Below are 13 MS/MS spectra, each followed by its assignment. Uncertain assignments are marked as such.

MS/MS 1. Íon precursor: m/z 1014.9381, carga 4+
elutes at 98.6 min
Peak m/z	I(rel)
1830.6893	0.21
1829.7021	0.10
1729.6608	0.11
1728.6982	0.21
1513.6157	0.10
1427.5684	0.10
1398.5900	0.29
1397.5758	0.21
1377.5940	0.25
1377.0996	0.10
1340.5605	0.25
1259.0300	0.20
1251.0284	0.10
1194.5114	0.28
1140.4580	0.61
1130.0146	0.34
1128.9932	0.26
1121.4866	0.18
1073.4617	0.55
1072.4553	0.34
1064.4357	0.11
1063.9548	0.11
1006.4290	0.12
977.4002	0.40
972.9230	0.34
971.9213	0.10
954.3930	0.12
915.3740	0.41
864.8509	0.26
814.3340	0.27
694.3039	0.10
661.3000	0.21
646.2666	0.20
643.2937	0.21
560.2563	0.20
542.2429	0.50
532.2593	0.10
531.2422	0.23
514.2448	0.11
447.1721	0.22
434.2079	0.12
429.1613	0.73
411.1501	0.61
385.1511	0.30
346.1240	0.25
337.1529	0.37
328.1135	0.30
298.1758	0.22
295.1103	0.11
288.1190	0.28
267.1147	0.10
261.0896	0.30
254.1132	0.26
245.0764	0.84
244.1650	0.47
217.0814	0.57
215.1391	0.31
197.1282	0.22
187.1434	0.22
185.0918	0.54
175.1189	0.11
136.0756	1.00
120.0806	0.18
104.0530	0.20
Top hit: none found
Neutral mass: 4055.723 Da

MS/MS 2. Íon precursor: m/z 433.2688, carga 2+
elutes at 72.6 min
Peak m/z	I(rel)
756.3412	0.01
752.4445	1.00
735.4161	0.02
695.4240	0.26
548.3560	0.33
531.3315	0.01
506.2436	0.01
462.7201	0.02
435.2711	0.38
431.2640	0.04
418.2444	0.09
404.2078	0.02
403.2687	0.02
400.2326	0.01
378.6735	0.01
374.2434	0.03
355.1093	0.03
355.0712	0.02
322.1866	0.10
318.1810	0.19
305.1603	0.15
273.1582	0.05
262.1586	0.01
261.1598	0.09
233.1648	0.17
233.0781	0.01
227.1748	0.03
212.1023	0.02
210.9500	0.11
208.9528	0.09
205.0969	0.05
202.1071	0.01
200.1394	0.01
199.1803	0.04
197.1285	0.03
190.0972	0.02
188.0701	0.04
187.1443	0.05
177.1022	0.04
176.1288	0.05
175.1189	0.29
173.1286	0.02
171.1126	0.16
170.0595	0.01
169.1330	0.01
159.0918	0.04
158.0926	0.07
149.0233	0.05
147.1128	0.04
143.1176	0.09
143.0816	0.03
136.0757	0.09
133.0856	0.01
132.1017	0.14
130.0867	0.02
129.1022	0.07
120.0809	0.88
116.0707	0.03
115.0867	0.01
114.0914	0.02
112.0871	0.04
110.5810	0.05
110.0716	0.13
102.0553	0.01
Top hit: IGFILFR, very high, 99%
Chemical formula: C44H68N10O8; Species: Drosophila melanogaster; Neutral mass: 864.523 Da; Residues the ladder does not order: none
Peak annotations: 112.09 Imm-R-NH3 | 120.08 Imm-F | 143.12 a2 | 158.09 y1-NH3 | 171.11 b2 | 175.12 y1 | 177.10 GF-CO internal | 199.18 IL-CO internal | 205.10 GF internal | 227.17 IL internal | 233.16 FI-CO internal | 261.16 FI internal | 305.16 y2-NH3 | 318.18 b3 | 322.19 y2 | 374.24 FIL internal | 403.27 a4 | 418.24 y3-NH3 | 431.26 b4 | 435.27 y3 | 531.33 y4-NH3 | 548.36 y4 | 695.42 y5 | 735.42 y6-NH3 | 752.44 y6

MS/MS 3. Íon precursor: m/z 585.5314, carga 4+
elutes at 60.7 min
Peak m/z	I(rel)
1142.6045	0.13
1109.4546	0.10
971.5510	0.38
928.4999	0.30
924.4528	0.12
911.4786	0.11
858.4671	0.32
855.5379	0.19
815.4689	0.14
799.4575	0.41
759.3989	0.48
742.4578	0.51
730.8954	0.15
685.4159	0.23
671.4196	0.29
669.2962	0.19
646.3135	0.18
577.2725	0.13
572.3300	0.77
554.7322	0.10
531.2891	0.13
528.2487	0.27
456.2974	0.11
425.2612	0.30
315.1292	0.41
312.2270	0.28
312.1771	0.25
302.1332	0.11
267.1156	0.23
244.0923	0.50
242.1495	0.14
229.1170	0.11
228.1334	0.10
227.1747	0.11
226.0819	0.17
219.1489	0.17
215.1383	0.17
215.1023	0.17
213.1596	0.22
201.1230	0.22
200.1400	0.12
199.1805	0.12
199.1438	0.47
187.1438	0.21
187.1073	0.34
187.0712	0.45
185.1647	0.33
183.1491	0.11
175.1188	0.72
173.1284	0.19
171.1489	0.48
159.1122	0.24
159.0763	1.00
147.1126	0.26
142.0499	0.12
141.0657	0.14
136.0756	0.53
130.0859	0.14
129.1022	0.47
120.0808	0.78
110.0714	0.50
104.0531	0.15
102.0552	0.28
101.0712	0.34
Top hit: N[+0.9840]AQTQHGDASSVDVENIFLHR, very high, 98%
Chemical formula: C98H151N31O36; Species: Drosophila melanogaster; Neutral mass: 2338.096 Da; Residues the ladder does not order: N1-A2, T4-V12, D13-V14
Peak annotations: 101.07 Imm-Q | 102.06 Imm-E | 110.07 Imm-H | 120.08 Imm-F | 159.08 a2 | 175.12 y1 | 187.07 b2 | 244.09 GDA internal | 302.13 SVD internal | 312.18 y2 | 315.13 b3 | 425.26 y3 | 572.33 y4 | 685.42 y5 | 799.46 y6 | 911.48 y7-NH3 | 928.50 y7 | 1142.60 y9

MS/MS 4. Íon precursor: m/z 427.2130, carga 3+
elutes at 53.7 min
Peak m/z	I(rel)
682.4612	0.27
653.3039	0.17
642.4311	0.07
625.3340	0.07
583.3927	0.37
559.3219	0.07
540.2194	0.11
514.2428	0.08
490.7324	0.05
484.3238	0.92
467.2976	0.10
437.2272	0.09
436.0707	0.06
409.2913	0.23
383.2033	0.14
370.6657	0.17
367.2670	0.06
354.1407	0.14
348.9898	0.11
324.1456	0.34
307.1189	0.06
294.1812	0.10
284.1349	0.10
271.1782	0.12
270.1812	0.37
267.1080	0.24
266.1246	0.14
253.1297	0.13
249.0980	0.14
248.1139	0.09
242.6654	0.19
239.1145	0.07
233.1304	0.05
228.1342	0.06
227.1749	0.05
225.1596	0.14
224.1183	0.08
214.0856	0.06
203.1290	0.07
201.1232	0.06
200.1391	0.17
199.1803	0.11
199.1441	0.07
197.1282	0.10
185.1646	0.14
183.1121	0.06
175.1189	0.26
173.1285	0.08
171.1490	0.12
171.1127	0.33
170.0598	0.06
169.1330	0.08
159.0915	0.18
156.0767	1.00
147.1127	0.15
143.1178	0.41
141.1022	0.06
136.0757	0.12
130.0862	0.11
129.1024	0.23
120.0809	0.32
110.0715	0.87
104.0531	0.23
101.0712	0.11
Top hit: IWHTDLMVQH, very high, 99%
Chemical formula: C58H86N16O15S; Neutral mass: 1278.617 Da; Residues the ladder does not order: I1-W2, T4-D5
Peak annotations: 101.07 Imm-Q | 104.05 Imm-M | 110.07 Imm-H | 156.08 y1 | 159.09 Imm-W | 266.12 y2-H2O | 267.11 y2-NH3 | 284.13 y2 | 354.14 HTD internal | 383.20 y3 | 437.23 b3 | 490.73 y8(2+) | 514.24 y4 | 540.22 WHTD internal | 653.30 b5

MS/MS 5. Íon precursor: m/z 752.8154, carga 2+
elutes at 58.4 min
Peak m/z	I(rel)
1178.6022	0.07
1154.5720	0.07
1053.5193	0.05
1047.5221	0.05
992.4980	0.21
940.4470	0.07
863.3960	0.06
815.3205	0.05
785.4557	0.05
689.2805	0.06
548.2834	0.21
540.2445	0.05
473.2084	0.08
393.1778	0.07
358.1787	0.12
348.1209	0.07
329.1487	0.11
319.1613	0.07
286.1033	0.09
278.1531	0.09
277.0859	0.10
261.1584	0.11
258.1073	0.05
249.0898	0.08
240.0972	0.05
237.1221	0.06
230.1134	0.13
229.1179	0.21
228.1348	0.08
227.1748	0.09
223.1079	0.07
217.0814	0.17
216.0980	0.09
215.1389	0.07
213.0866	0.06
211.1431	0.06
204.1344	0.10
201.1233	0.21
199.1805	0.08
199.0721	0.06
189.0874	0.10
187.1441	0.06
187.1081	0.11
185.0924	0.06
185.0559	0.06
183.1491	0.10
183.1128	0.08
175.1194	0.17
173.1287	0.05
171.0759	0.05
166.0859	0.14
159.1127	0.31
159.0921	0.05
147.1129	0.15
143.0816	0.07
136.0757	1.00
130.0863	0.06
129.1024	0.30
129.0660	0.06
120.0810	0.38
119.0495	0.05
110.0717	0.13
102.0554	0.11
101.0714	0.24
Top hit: M[+15.9949]EAEMEQVFDMK picked at isotope +1, moderate, 80%
Neutral mass: 1503.616 Da (M+1 peak)
Peak annotations: 101.07 Imm-Q | 102.06 Imm-E | 120.08 Imm-F | 129.10 y1-H2O | 130.09 y1-NH3 | 147.11 y1 | 213.09 b2-CH4SO | 249.09 a2 | 277.09 b2 | 278.15 y2 | 348.12 b3 | 393.18 y3 | 540.24 y4

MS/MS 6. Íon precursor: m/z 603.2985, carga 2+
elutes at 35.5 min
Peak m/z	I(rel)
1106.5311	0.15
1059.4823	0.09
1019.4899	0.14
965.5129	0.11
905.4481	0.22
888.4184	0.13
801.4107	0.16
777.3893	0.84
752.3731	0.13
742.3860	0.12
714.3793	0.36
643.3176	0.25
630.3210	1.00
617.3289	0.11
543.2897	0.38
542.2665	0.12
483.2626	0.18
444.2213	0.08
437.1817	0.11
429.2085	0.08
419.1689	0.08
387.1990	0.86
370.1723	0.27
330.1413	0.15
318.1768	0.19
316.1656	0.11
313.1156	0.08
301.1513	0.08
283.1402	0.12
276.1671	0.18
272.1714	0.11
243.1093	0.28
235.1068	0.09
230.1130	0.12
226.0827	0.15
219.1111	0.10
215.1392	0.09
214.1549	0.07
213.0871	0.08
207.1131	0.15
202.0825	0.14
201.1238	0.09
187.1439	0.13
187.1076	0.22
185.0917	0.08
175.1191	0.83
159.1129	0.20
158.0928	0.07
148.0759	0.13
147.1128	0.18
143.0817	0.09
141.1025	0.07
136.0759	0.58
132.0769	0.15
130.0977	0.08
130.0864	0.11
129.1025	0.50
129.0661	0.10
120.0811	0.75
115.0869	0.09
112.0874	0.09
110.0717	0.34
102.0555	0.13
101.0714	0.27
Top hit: VSNQFSGVPDR, moderate, 75%
Neutral mass: 1204.582 Da
Peak annotations: 101.07 Imm-Q | 112.09 Imm-R-NH3 | 120.08 Imm-F | 158.09 y1-NH3 | 159.11 a2 | 175.12 y1 | 185.09 PD-CO internal | 187.11 b2 | 202.08 SN internal | 207.11 FS-CO internal | 213.09 PD internal | 235.11 FS internal | 243.11 NQ internal | 283.14 b3-H2O | 301.15 b3 | 330.14 SNQ internal | 370.17 y3-NH3 | 387.20 y3 | 429.21 b4 | 444.22 y8-H2O(2+) | 543.29 y5 | 630.32 y6 | 777.39 y7 | 888.42 y8-NH3 | 905.45 y8 | 1019.49 y9 | 1106.53 y10

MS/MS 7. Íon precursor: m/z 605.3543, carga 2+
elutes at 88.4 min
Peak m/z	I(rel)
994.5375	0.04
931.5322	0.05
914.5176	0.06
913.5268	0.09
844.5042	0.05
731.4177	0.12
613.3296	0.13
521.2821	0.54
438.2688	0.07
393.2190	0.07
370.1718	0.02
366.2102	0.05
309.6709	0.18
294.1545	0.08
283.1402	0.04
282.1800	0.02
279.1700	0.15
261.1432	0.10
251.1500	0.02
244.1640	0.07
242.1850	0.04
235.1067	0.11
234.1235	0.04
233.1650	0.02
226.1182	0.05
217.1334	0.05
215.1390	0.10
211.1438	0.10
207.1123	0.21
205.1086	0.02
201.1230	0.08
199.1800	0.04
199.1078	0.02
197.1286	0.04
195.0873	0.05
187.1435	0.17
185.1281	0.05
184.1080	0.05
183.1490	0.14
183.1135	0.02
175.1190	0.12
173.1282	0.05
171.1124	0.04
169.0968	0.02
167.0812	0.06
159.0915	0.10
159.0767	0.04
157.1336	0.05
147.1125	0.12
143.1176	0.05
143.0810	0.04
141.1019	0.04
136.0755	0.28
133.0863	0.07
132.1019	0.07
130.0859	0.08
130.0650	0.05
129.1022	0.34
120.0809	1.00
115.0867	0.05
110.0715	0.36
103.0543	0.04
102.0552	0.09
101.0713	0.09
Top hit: HGVVQPLLSFI, very high, 99%
Chemical formula: C58H92N14O14; Species: Drosophila melanogaster; Neutral mass: 1208.694 Da; Residues the ladder does not order: H1-G2
Peak annotations: 101.07 Imm-Q | 110.07 Imm-H | 120.08 Imm-F | 132.10 y1 | 173.13 LS-CO internal | 183.11 LS-H2O internal | 183.15 PL-CO internal | 195.09 b2 | 201.12 LS internal | 207.11 SF-CO internal | 211.14 PL internal | 226.12 QP internal | 235.11 SF internal | 261.14 b5(2+) | 279.17 y2 | 294.15 b3 | 309.67 b6(2+) | 366.21 b7(2+) | 393.22 b4 | 438.27 VQPL internal | 521.28 b5 | 731.42 b7 | 844.50 b8 | 913.53 b9-H2O | 914.52 b9-NH3 | 931.53 b9

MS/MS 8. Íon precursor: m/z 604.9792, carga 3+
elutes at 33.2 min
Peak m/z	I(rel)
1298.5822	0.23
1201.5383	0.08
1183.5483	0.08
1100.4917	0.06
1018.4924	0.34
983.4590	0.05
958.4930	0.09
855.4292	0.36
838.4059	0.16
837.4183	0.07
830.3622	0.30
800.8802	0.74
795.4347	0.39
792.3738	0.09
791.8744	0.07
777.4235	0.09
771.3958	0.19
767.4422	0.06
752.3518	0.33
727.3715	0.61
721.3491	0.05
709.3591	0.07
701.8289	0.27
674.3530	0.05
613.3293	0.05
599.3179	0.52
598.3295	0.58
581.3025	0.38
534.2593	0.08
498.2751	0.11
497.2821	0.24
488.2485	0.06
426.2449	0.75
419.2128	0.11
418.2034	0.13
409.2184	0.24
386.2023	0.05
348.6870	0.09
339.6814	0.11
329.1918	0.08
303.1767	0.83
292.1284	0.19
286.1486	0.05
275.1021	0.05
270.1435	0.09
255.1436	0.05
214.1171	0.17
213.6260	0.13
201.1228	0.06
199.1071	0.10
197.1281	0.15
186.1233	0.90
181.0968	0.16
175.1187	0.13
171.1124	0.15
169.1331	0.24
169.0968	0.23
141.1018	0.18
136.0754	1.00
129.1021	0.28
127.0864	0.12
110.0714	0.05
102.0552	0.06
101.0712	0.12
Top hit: KNSPATPVYQETAPGPR, very high, 99%
Chemical formula: C79H125N23O26; Species: Drosophila melanogaster; Neutral mass: 1811.916 Da; Residues the ladder does not order: K1-P4, A5-T6, G15-P16
Peak annotations: 101.07 Imm-Q | 102.06 Imm-E | 136.08 Imm-Y | 141.10 PA-CO internal | 169.10 PA internal | 169.13 PV-CO internal | 171.11 TP-CO internal | 175.12 y1 | 181.10 TP-H2O internal | 197.13 PV internal | 199.11 TP internal | 213.63 y4(2+) | 214.12 b4(2+) | 255.14 y2-NH3 | 270.14 PAT internal | 292.13 YQ internal | 329.19 y3 | 339.68 b7-H2O(2+) | 348.69 b7(2+) | 409.22 b4-H2O | 419.21 y8-H2O(2+) | 426.24 y4 | 488.25 PVYQ internal | 497.28 y5 | 581.30 b6-H2O | 598.33 y6 | 599.32 b6 | 709.36 y7-H2O | 727.37 y7 | 767.44 a8 | 777.42 b8-H2O | 795.43 b8 | 837.42 y8-H2O | 838.41 y8-NH3 | 855.43 y8 | 958.49 b9 | 1018.49 y9

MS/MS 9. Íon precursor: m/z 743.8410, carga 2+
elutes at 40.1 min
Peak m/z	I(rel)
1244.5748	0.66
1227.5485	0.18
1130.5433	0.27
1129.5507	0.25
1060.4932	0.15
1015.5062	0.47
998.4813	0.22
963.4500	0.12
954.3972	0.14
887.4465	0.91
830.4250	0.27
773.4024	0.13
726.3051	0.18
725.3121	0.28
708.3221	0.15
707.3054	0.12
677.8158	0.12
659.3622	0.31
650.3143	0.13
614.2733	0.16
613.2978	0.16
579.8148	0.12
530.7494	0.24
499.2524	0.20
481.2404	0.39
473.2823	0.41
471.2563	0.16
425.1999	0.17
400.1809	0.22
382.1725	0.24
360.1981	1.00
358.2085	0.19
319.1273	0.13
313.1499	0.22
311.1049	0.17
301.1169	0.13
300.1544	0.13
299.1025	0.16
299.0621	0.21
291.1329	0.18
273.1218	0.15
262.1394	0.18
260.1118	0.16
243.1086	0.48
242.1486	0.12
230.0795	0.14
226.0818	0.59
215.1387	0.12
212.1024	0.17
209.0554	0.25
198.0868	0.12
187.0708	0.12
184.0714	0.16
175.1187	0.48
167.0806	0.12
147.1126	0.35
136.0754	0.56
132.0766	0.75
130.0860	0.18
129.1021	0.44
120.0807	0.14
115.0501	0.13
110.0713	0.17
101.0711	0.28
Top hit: NQN[+0.9840]NQGGNWLGQR, low, 55%; NQNN[+0.9840]QGGNWLGQR, low, 40%
The site of the modification is ambiguous.
Species: Drosophila melanogaster; Neutral mass: 1485.667 Da
Peak annotations for the first candidate: 101.07 Imm-Q | 175.12 y1 | 226.08 b2-NH3 | 243.11 b2 | 360.20 y3 | 473.28 y4 | 614.27 y11-NH3(2+) | 659.36 y5 | 773.40 y6 | 830.43 y7 | 887.45 y8 | 998.48 y9-NH3 | 1015.51 y9 | 1129.55 y10 | 1227.55 y11-NH3 | 1244.57 y11

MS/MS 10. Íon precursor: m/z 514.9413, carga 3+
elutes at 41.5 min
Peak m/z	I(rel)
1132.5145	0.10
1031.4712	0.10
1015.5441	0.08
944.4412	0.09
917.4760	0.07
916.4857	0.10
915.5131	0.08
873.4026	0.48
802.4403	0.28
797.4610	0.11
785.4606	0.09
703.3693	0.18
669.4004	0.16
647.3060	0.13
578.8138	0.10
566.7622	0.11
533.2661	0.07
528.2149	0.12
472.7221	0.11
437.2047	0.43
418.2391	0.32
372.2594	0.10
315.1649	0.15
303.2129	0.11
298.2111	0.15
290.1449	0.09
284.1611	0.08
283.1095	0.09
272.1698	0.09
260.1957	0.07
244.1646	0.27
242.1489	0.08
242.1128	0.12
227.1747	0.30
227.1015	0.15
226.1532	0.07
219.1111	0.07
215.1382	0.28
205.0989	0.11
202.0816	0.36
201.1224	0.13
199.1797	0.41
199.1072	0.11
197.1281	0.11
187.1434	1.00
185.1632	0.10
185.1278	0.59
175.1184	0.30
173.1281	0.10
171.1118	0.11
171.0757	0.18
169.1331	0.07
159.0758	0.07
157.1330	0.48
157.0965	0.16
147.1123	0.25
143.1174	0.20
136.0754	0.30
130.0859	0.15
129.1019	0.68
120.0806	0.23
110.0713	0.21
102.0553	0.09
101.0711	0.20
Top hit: IALLTSAPENN[+0.9840]DRK, very high, 98%
Chemical formula: C65H111N19O24; Neutral mass: 1541.802 Da; Residues the ladder does not order: I1-A2, P8-E9
Peak annotations: 102.06 Imm-E | 129.10 y1-H2O | 130.09 y1-NH3 | 147.11 y1 | 157.13 a2 | 185.13 b2 | 298.21 b3 | 303.21 y2 | 418.24 y3 | 437.20 y7(2+) | 472.72 y8(2+) | 533.27 y4 | 566.76 y10(2+) | 647.31 y5 | 873.40 y7 | 944.44 y8 | 1031.47 y9 | 1132.51 y10

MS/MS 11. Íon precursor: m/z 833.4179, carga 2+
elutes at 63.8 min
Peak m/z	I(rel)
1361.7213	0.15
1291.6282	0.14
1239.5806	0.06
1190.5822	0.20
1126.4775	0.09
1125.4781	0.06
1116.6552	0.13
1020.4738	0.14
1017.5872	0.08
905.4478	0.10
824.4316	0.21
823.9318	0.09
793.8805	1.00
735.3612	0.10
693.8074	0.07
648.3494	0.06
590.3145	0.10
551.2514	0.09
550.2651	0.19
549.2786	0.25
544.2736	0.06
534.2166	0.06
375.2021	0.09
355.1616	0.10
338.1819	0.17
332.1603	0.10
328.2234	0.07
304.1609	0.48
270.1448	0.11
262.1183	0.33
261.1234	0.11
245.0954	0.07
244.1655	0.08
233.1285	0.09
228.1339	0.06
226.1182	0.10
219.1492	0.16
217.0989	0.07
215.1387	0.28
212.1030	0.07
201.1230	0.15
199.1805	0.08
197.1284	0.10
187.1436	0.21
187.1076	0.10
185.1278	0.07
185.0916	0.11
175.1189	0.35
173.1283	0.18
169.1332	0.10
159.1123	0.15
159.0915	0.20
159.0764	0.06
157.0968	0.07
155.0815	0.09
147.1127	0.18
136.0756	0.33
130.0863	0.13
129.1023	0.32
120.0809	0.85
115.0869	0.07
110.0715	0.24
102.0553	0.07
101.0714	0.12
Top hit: FNLTGLN[+0.9840]EQVPNYR, very high, 98%
Chemical formula: C74H112N20O24; Neutral mass: 1664.821 Da; Residues the ladder does not order: F1-N2, G5-L6, E8-Q9, P11-N12
Peak annotations: 101.07 Imm-Q | 102.06 Imm-E | 120.08 Imm-F | 136.08 Imm-Y | 175.12 y1 | 245.10 b2-NH3 | 262.12 b2 | 338.18 y2 | 375.20 b3 | 549.28 y4 | 648.35 y5 | 905.45 y7 | 1020.47 y8 | 1190.58 y10 | 1291.63 y11

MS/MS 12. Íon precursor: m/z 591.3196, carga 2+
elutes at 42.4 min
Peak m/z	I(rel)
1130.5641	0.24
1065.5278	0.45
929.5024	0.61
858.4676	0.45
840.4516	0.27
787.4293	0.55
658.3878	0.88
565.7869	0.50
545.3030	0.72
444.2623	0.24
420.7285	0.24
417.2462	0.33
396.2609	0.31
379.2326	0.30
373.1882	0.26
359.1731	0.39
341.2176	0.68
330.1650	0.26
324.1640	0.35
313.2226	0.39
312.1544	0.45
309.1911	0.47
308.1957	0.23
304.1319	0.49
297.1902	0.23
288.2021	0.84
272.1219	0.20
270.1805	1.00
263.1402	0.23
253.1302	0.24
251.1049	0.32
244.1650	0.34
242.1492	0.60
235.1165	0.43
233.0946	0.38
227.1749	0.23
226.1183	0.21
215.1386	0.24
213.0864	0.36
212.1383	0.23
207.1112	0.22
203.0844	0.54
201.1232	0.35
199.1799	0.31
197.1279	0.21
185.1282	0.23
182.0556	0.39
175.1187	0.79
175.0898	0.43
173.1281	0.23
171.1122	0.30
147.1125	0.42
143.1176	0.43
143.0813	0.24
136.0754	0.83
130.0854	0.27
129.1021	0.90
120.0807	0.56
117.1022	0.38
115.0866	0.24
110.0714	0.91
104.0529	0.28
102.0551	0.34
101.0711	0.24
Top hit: VH[+15.9949]AAELQELR, moderate, 75%
Neutral mass: 1180.625 Da
Peak annotations: 101.07 Imm-Q | 102.06 Imm-E | 110.07 Imm-H | 175.12 y1 | 235.12 b2-H2O | 253.13 b2 | 272.12 AAE internal | 288.20 y2 | 324.16 b3 | 417.25 y3 | 420.73 y7-H2O(2+) | 545.30 y4 | 658.39 y5 | 787.43 y6 | 840.45 y7-H2O | 858.47 y7 | 929.50 y8 | 1065.53 y9-NH3

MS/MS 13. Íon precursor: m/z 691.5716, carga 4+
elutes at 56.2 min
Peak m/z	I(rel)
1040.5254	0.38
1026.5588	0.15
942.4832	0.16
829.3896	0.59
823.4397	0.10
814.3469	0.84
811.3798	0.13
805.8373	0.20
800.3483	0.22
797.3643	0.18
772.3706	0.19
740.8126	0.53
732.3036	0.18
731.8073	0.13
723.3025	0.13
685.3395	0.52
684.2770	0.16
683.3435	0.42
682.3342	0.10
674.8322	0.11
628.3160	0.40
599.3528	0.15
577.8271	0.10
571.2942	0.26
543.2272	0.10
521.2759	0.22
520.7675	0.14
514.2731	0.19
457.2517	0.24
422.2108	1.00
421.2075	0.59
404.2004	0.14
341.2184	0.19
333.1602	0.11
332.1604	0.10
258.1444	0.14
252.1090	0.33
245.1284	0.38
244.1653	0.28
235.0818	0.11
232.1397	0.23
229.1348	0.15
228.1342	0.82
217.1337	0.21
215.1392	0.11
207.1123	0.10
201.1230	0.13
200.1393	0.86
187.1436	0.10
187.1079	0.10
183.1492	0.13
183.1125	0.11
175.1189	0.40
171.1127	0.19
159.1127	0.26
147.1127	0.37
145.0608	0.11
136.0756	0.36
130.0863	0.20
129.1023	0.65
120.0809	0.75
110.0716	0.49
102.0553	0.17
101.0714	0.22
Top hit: NHNQN[+0.9840]GINAYHSEFPPLGSGGGGPGQR, low, 60%; NHNQNGIN[+0.9840]AYHSEFPPLGSGGGGPGQR, very low, 10%; NHN[+0.9840]QNGINAYHSEFPPLGSGGGGPGQR, very low, 10%
The site of the modification is ambiguous.
Neutral mass: 2762.257 Da
Peak annotations for the first candidate: 101.07 Imm-Q | 102.06 Imm-E | 110.07 Imm-H | 120.08 Imm-F | 136.08 Imm-Y | 175.12 y1 | 235.08 b2-NH3 | 252.11 b2 | 258.14 LGS internal | 457.25 y4 | 514.27 y5 | 571.29 y6 | 628.32 y7 | 685.34 y8 | 731.81 b13-H2O(2+) | 732.30 b13-NH3(2+) | 740.81 b13(2+) | 772.37 y9 | 805.84 b14-NH3(2+) | 811.38 y10-H2O | 814.35 b14(2+) | 829.39 y10 | 942.48 y11

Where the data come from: The sample under study is from Drosophila melanogaster. The protein sample was treated with trypsin for digestion. Precursors were fragmented using HCD; instrument: Q Exactive.